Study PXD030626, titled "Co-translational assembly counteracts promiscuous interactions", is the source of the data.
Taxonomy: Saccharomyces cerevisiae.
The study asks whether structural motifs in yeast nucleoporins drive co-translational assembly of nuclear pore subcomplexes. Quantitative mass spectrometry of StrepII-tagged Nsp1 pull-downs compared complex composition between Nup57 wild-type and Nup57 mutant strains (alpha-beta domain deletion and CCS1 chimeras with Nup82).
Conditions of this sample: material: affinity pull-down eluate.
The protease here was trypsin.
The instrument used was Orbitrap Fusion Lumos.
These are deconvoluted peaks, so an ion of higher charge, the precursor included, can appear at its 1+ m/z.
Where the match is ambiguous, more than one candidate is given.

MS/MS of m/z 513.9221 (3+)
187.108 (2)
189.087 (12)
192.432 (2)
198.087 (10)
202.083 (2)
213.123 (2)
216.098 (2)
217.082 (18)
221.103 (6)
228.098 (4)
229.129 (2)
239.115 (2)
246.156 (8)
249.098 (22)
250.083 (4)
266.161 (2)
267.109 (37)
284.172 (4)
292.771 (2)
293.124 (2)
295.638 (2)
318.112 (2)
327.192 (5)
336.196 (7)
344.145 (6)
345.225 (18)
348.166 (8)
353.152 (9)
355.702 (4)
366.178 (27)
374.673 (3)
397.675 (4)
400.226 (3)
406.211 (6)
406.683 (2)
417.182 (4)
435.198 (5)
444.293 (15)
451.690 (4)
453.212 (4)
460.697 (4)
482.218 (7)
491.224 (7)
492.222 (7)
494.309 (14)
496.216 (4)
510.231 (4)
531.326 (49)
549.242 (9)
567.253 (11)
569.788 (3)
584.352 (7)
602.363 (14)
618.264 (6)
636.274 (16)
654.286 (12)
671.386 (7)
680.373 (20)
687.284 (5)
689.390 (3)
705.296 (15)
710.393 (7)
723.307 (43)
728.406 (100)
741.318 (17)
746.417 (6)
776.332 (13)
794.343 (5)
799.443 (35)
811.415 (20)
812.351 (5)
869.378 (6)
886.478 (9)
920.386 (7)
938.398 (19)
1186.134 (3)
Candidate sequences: {"EHVSGGSSAGS(-h2o)ASVVAR": 0.90}
Modified residues: dehydration on S11; Monoisotopic mass: 1538.7437 Da; Error: +0.5 ppm; Bond coverage: 14 of 16; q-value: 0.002; Protein: Urea amidolyase (DUR1,2, P32528); Protein positions: 155-171; Species: Saccharomyces cerevisiae
Fragment ions: {"187.11": "internal-VS", "198.09": "internal-AGS(-h2o)", "202.08": "internal-SGG", "216.10": "internal-SAG", "228.10": "internal-S(-h2o)AS", "229.13": "y2-NH3", "239.12": "a2", "246.16": "y2", "249.10": "b2-H2O", "267.11": "b2", "327.19": "y7-H2O++", "336.20": "y7++", "345.23": "y3", "348.17": "b3-H2O", "355.70": "y8-H2O++", "366.18": "b3", "397.68": "b9-H2O++", "400.23": "y9++", "406.68": "b9++", "444.29": "y4", "453.21": "b4", "460.70": "b11-H2O++", "492.22": "b5-H2O", "496.22": "b12-H2O++", "510.23": "b5", "531.33": "y5", "549.24": "b6-H2O", "567.25": "b6", "584.35": "y6-H2O", "602.36": "y6", "636.27": "b7-H2O", "654.29": "b7", "671.39": "y7", "710.39": "y8-H2O", "723.31": "b8-H2O", "728.41": "y8", "741.32": "b8", "794.34": "b9-H2O", "799.44": "y9", "812.35": "b9", "869.38": "b10", "886.48": "y10", "920.39": "b11-H2O", "938.40": "b11"}